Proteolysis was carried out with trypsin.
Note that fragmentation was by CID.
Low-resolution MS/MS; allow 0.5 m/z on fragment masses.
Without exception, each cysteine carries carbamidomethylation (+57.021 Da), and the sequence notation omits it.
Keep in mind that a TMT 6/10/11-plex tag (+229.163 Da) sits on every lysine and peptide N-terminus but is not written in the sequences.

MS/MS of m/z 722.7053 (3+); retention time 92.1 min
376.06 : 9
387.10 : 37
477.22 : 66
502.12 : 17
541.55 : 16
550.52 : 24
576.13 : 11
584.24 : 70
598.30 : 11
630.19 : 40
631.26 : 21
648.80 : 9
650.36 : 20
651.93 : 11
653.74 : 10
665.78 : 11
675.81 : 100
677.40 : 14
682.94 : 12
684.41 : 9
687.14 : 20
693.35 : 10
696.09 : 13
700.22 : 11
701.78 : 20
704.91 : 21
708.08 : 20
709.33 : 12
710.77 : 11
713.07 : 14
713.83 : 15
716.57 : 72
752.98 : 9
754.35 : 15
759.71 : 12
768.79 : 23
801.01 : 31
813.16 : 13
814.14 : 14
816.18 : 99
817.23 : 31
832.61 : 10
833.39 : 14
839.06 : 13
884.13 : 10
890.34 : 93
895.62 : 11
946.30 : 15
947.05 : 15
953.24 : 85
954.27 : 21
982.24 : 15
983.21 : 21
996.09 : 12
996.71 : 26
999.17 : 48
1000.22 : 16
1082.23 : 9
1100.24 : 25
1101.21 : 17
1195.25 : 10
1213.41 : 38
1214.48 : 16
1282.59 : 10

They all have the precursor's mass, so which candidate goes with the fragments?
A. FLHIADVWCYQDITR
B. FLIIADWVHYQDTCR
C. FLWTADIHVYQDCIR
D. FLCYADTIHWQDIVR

D, that is, FLCYADTIHWQDIVR. Matched b and y ions by option: 5 for A, 4 for B, 6 for C and 23 for D.

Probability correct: 99%
Peak labels: {"y(3)": 387.10, "y(7)(2+)": 477.22, "y(4)": 502.12, "b(7)(2+)": 550.52, "y(9)(2+)": 584.24, "b(8)-H2O(2+)": 598.30, "y(5)": 630.19, "y(5) iso1": 631.26, "b(9)(2+)": 675.81, "y(11)(2+)": 677.40, "precursor-H2O(3+)": 716.57, "b(10)-H2O(2+)": 759.71, "b(10)(2+)": 768.79, "b(4)": 813.16, "y(6)": 816.18, "y(6) iso1": 817.23, "b(11)(2+)": 832.61, "y(13)(2+)": 839.06, "b(5)": 884.13, "b(12)(2+)": 890.34, "y(14)(2+)": 895.62, "b(13)(2+)": 947.05, "y(7)": 953.24, "y(7) iso1": 954.27, "b(6)": 999.17, "b(6) iso1": 1000.22, "b(7)": 1100.24, "b(7) iso1": 1101.21, "b(8)": 1213.41, "b(8) iso1": 1214.48, "y(10)": 1282.59}